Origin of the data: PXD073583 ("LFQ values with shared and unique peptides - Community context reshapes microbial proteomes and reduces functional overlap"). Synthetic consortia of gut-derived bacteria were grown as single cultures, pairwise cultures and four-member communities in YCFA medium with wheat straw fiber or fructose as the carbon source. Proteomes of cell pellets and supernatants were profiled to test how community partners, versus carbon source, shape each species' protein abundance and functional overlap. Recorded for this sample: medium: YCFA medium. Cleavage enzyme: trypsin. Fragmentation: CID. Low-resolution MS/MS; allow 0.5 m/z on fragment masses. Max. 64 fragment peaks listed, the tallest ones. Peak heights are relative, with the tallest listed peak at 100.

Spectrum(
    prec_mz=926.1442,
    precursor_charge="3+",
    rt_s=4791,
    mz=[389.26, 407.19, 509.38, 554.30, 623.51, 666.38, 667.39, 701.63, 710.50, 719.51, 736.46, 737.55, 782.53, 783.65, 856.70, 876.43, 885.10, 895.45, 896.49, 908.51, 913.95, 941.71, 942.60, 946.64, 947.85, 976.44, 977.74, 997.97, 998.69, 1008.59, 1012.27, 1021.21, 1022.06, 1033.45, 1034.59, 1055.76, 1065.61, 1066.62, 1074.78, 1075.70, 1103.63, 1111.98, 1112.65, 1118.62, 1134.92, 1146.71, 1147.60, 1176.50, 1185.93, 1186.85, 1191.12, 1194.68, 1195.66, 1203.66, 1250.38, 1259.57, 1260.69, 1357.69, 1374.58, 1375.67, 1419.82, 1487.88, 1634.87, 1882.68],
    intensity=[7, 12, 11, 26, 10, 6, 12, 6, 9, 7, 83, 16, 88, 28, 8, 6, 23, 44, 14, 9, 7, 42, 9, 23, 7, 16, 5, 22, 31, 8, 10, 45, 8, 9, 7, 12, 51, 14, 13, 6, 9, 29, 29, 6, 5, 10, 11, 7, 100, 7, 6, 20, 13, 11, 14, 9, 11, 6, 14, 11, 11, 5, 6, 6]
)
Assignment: NPIAINIPIGAEDTYEGLIDLFEMK, very high, 99%
Mods: none | Error: +2.4 ppm | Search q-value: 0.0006 | Protein's organism: Butyrivibrio fibrisolvens | Precursor neutral mass: 2775.411 Da | Order taken from the database: N1-A4, P8-I9, G10-A11, D13-T14, M24-K25
Marked peaks:
389.26,y3-H2O
407.19,y3
509.38,b5
554.30,y4
623.51,b6
667.39,y5
701.63,b14-H2O++
710.50,b14++
719.51,b7-NH3
736.46,b7
737.55,b7 13C
782.53,y6
783.65,y6 13C
856.70,b16++
885.10,b17++
895.45,y7
896.49,y7 13C
941.71,b18++
946.64,b9
997.97,b19++
1008.59,y8
1012.27,y18-H2O++
1021.21,y18++
1055.76,b20++
1065.61,y9
1066.62,y9 13C
1074.78,b11
1075.70,b11 13C
1111.98,b21++
1134.92,y20++
1185.93,b22++
1191.12,y21++
1194.68,y10
1195.66,y10 13C
1203.66,b12
1250.38,b23++
1357.69,y11
1419.82,b14